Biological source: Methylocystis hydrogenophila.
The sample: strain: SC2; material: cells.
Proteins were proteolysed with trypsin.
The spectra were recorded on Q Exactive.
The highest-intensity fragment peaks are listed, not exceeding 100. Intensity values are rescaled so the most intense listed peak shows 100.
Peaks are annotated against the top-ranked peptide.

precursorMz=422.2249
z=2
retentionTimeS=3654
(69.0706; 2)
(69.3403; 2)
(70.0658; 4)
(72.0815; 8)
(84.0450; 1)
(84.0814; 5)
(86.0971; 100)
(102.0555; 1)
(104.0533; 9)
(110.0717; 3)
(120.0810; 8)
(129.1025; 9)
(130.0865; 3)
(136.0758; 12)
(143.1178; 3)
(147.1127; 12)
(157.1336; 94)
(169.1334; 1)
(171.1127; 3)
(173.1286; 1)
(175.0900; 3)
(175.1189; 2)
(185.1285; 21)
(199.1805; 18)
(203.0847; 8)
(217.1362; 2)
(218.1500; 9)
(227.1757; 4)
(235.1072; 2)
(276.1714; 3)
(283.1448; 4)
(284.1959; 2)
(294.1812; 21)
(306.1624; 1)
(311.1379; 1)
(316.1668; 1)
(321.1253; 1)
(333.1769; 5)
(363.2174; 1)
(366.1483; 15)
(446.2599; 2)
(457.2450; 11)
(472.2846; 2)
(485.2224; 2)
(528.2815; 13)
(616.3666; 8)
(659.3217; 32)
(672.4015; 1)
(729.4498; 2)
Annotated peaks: y1 +K = 147.1127, y2 +F = 294.1812, y3 +Y = 457.2450, y4 +A = 528.2815, y5 +M = 659.3217, b2 +AI = 185.1285, b3 +M = 316.1668, y1-H2O = 129.1025, y1-NH3 = 130.0865, y2-H2O = 276.1714, a2 = 157.1336, MA-CO internal = 175.0900, MA internal = 203.0847, AY internal = 235.1072, YF-CO internal = 283.1448, YF internal = 311.1379, MAY internal = 366.1483, imm K-NH3 = 84.0814, imm L/I = 86.0971, imm M = 104.0533, imm F = 120.0810, imm Y = 136.0758
Peptide matches: {"AIMAYFK": 0.98}
PTMs: none
Molecular formula: C41H62N8O9S
Precursor error: -0.9 ppm
Share of listed intensity explained: 81%
Cleavages seen: 5 of 6
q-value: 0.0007
Neutral mass: 842.435 Da
Order not fixed by the main ion series: A1-I2